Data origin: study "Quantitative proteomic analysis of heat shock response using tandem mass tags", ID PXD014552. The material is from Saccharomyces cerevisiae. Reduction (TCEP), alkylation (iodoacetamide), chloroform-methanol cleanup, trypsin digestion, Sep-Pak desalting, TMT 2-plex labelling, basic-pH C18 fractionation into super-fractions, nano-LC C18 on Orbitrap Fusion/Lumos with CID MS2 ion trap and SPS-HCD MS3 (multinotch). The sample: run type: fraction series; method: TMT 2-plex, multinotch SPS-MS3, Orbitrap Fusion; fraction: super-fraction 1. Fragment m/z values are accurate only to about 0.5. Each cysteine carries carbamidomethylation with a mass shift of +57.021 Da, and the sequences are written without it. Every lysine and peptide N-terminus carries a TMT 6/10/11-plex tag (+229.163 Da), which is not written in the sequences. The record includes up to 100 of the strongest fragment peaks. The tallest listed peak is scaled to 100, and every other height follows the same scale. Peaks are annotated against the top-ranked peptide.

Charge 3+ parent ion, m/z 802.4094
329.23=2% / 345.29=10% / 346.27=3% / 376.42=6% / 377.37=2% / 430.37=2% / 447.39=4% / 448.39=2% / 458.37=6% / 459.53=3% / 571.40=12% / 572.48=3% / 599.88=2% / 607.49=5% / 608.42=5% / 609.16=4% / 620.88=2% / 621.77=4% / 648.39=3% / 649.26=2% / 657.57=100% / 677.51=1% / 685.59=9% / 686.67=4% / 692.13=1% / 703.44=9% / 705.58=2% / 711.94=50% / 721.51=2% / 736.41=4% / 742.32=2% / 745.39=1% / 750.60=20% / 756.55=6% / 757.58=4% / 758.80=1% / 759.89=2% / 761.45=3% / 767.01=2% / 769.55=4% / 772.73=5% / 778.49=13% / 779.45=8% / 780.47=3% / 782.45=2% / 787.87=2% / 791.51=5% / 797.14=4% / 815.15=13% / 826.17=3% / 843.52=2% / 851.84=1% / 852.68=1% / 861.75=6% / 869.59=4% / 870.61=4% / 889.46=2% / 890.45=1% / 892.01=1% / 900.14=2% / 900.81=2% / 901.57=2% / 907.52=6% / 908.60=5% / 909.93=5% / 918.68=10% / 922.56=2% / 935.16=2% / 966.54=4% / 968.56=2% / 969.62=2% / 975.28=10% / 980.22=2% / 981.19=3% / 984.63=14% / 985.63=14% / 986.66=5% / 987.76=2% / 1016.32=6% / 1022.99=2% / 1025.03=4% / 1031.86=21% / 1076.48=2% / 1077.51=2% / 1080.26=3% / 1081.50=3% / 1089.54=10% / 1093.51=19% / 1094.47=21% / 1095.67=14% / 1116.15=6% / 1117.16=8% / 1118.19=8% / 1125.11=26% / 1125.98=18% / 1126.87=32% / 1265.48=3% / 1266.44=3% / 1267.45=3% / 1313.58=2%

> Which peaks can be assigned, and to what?
y1 at 376.42 | y2 at 447.39 | y3 at 607.49 | y4 at 721.51 | y5 at 778.49 | y6 at 907.52 | y8 at 1093.51 | b1 at 345.29 | b2 at 458.37 | b3 at 571.40 | b5 at 756.55 | b6 at 869.59 | b7 at 984.63 | b15^2+ at 900.14 | b16^2+ at 980.22 | y4-H2O at 703.44 | y5-NH3 at 761.45 | b11^2+ or b4 at 685.59 | y1 isotope at 377.37 | y2 isotope at 448.39 | b3 isotope at 572.48

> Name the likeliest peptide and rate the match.
1. DLLNALDRGDGEEGNCAK: very high, 99%

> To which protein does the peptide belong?
Ammonia transport outward protein 3 (ATO3, Q12359), residues 61 to 78.

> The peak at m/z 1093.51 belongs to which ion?
m/z 1093.51 is due to y8, that is, the last 8 residues (GEEGNCAK), charge 1+.